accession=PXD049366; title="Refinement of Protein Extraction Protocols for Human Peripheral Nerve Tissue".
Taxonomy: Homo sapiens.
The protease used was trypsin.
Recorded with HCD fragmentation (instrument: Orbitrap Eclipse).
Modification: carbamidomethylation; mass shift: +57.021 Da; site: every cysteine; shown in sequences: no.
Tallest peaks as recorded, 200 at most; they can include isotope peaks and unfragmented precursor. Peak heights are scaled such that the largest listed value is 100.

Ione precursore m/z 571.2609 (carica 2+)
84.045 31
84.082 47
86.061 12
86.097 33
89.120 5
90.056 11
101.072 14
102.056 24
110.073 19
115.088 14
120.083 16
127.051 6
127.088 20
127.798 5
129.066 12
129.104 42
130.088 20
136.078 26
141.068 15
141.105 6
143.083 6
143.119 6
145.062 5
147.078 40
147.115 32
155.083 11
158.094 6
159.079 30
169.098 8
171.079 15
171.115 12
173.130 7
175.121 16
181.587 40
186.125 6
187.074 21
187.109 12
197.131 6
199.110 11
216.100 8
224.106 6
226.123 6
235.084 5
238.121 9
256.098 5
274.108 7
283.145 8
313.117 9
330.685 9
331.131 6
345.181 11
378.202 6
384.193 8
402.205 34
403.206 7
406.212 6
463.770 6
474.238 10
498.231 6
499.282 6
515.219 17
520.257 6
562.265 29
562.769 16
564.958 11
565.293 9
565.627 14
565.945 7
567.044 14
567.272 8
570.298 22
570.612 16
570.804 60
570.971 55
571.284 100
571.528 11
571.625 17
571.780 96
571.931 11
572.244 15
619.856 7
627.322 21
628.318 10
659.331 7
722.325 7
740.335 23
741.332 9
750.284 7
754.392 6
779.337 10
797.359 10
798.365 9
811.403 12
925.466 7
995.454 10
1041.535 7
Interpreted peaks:
m/z 84.045: imm E-H2O
m/z 90.056: y1
m/z 102.056: imm E
m/z 129.066: y2-H2O
m/z 147.078: y2
m/z 159.079: a2
m/z 187.074: b2
m/z 226.123: int GPA
m/z 256.098: b3-H2O
m/z 274.108: b3
m/z 283.145: int GPAG
m/z 313.117: b4-H2O
m/z 331.131: b4
m/z 345.181: y4
m/z 384.193: y5-H2O
m/z 402.205: y5
m/z 403.206: y5 isotope
m/z 515.219: b6
m/z 562.265: parent-H2O++
m/z 562.769: parent-H2O++ isotope
m/z 627.322: y8
m/z 722.325: b9-H2O
m/z 740.335: b9
m/z 741.332: b9 isotope
m/z 779.337: b10-H2O
m/z 797.359: b10
m/z 798.365: b10 isotope
m/z 811.403: y10
m/z 995.454: b12
Assignment: GESGPSGPAGPTGA
Confidence in the match: confident, 98%
PTMs: none
Calculated mass: 1140.5047 Da
Precursor error: +2.2 ppm
Intensity explained: 29%
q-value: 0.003